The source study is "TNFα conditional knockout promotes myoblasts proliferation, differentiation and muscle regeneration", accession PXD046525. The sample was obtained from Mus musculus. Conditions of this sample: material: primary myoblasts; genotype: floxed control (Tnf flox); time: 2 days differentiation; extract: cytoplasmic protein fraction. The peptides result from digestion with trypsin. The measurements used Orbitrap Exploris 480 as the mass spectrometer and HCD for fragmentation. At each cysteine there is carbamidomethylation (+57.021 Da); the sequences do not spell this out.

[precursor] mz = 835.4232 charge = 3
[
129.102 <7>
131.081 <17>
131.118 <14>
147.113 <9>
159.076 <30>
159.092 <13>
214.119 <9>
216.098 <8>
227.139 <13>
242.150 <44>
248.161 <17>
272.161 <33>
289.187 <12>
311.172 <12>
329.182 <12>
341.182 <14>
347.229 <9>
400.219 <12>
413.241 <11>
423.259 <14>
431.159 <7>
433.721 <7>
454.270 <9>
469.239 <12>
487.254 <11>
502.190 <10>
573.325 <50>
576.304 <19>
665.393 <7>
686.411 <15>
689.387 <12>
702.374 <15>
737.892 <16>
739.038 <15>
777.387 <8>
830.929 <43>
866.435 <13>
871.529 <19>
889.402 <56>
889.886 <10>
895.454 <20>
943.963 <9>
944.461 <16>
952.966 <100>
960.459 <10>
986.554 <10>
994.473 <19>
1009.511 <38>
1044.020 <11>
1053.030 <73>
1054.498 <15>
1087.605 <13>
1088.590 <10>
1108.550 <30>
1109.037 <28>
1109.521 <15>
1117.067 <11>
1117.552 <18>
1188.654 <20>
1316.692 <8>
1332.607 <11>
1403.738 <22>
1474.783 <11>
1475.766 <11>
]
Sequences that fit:
1. SALQSIN[+0.9840]EWASQTTDGKLPEVTK	almost certain
Chemical formula: C108H174N28O40 | Monoisotopic mass: 2503.2442 Da | Precursor mass error: +1.4 ppm | Bonds covered: 19 of 22 | Source protein: Serpin H1 (Serpinh1, P19324) | Taxon: Mus musculus | Measured neutral mass: 2503.248 Da | Order taken from the database: S1-A2, G16-K17, P19-E20
Fragment annotation: y1-H2O at 129.10 | a2 at 131.08 | y1 at 147.11 | b2 at 159.08 | immonium W at 159.09 | internal-QS at 216.10 | internal-LQ at 242.15 | y2 at 248.16 | b3 at 272.16 | internal-LQS-H2O at 311.17 | internal-LQS at 329.18 | y3 at 347.23 | b4 at 400.22 | internal-N[+0.9840]EW at 431.16 | b5-H2O at 469.24 | b5 at 487.25 | internal-N[+0.9840]EWA at 502.19 | y5 at 573.33 | y6 at 686.41 | y13²⁺ at 702.37 | y14²⁺ at 737.89 | y15²⁺ at 830.93 | y8 at 871.53 | y16²⁺ at 895.45 | y17-H2O²⁺ at 943.96 | y17-NH3²⁺ at 944.46 | y17²⁺ at 952.97 | y9 at 986.55 | y18²⁺ at 1009.51 | y19-H2O²⁺ at 1044.02 | y19²⁺ at 1053.03 | y10 at 1087.61 | y20-NH3²⁺ at 1108.55 | y20²⁺ at 1117.07 | y11 at 1188.65 | y12 at 1316.69 | y13 at 1403.74 | y14 at 1474.78